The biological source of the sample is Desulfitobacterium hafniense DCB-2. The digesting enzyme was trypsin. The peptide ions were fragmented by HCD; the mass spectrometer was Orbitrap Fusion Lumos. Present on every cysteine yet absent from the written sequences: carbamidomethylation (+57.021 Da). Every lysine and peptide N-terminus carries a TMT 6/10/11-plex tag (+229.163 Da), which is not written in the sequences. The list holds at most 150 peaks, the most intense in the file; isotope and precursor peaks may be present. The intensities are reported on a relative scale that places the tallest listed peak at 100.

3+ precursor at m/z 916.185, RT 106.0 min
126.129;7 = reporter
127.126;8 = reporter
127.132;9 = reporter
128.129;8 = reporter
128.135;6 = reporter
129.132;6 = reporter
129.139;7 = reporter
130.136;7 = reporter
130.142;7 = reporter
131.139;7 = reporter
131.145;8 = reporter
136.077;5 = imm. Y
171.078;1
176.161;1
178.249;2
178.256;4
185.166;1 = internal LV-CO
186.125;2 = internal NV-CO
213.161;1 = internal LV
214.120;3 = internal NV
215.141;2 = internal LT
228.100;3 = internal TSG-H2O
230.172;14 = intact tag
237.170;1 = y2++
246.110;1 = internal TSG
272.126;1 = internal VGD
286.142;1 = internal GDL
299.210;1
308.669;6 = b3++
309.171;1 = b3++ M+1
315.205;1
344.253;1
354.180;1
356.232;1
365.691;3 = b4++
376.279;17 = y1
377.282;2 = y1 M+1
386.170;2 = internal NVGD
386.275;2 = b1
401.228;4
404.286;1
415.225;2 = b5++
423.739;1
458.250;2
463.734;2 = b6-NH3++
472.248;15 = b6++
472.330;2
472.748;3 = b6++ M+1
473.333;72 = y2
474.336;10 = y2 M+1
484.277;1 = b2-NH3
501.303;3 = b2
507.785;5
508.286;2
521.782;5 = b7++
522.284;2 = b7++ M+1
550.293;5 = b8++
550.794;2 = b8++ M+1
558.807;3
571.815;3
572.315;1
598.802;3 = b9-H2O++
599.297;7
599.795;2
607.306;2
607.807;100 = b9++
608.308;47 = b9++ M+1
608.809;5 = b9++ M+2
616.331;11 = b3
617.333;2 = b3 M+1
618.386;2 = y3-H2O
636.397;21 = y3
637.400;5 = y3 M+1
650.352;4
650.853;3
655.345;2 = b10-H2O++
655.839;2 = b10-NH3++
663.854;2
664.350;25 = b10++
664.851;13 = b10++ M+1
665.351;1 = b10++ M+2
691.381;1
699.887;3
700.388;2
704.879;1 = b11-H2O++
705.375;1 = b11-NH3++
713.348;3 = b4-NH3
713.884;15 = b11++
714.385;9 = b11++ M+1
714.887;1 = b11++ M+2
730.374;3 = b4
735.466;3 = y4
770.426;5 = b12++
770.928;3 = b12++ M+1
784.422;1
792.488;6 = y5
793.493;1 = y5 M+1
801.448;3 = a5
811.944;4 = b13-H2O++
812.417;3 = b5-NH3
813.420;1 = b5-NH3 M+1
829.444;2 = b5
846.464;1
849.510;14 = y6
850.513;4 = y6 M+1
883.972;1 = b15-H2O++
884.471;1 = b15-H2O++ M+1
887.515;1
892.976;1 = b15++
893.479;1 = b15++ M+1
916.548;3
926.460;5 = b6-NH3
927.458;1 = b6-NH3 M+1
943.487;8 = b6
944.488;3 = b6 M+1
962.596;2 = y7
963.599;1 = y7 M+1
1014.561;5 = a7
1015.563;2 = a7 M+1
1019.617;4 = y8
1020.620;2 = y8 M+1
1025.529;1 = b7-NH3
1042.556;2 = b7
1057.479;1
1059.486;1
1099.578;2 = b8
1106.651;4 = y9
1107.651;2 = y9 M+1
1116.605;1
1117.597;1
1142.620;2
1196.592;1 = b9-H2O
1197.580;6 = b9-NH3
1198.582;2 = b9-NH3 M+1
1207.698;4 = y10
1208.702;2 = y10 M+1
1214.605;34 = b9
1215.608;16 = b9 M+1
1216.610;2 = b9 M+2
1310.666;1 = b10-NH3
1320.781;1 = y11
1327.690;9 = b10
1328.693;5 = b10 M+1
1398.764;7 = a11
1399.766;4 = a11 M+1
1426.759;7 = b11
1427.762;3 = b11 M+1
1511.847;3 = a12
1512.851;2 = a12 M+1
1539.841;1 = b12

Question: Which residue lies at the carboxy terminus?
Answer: K (lysine).

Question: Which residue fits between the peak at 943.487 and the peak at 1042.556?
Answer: They sit 99.069 apart, and that matches valine (V) (residue mass 99.068).

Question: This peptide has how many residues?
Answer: 22 residues.

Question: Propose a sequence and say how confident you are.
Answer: RDDNVNVGDLVLTSGLGGVYPK
Estimated confidence: 0.99

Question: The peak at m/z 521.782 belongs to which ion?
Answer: Ion b7++ is the peak at m/z 521.782: the first 7 residues (RDDNVNV), charge 2+.

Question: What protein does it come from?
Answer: Cell shape-determining protein MreC (Dhaf_4350, B8FVF3), residues 223 to 244.

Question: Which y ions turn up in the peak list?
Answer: y1, y2, y3, y4, y5, y6, y7, y8, y9, y10 and y11.

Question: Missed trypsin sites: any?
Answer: 1 skipped, after R1.